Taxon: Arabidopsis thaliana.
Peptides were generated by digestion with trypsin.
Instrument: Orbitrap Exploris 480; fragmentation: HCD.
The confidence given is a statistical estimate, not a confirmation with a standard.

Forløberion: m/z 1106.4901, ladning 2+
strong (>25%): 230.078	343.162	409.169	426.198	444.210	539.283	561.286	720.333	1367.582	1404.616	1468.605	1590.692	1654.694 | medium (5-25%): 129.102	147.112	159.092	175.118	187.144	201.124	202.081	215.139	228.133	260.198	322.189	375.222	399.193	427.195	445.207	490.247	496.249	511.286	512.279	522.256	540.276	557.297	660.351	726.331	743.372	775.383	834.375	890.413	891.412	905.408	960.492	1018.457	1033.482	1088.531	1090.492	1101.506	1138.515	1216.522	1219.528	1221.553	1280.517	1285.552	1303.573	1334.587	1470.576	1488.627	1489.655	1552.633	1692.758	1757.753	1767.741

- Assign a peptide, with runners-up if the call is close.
  DLNLGFAM[+15.9949]DEGQANPGDEFR
Certainty: very likely, 90%

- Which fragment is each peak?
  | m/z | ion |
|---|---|
| 175.118 | y1 |
| 322.189 | y2 |
| 720.333 | y6 |
| 834.375 | y7 |
| 905.408 | y8 |
| 1033.482 | y9 |
| 1090.492 | y10 |
| 1219.528 | y11 |
| 1552.633 | y14 |
| 343.162 | b3 |
| 496.249 | b5-NH3 |
| 201.124 | a2 |
Apparently also in the isolation window: DNLTLWTSDM[+15.9949]QDDVADDIK (2+, m/z 1105.99): y1 147.112, b2 230.078, y2 260.198, y3 375.222, b4 444.210, b5 557.297, y5 561.286, b6 743.372, y7 775.383, y8 890.413, y13 1468.605, y14 1654.694